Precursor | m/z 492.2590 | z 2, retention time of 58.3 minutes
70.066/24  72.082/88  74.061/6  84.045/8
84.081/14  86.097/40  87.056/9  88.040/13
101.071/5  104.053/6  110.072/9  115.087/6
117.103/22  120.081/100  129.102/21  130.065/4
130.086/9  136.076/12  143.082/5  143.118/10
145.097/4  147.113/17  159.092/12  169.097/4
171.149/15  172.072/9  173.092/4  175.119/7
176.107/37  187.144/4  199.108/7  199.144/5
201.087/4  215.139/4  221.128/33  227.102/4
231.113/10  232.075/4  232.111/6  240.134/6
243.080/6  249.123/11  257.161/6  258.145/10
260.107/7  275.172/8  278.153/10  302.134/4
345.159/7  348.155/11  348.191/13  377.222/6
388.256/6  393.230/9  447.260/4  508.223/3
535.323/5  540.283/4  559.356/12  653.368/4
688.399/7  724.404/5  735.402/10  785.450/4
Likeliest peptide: VC[Carbamidomethyl]ALYVMK (highly likely)
PTMs: carbamidomethylation on C2
Backbone bonds with an ion: 6 of 7
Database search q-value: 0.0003
Species: Dicentrarchus labrax
Neutral mass: 982.503 Da
Matched peaks: 72.082 = immonium V, 84.081 = immonium K-NH3, 86.097 = immonium L/I, 104.053 = immonium M, 129.102 = y1-H2O, 130.086 = y1-NH3, 136.076 = immonium Y, 147.113 = y1, 232.111 = a2, 260.107 = b2, 278.153 = y2, 345.159 = int. C[Carbamidomethyl]AL, 348.191 = int. ALY, 377.222 = y3, 447.260 = int. ALYV, 508.223 = int. C[Carbamidomethyl]ALY, 540.283 = y4, 653.368 = y5, 724.404 = y6

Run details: The biological source of the sample is Dicentrarchus labrax. Experimental condition: material: liver; time: 85 days of feeding. Proteins were proteolysed with trypsin. The measurements were made on Q Exactive.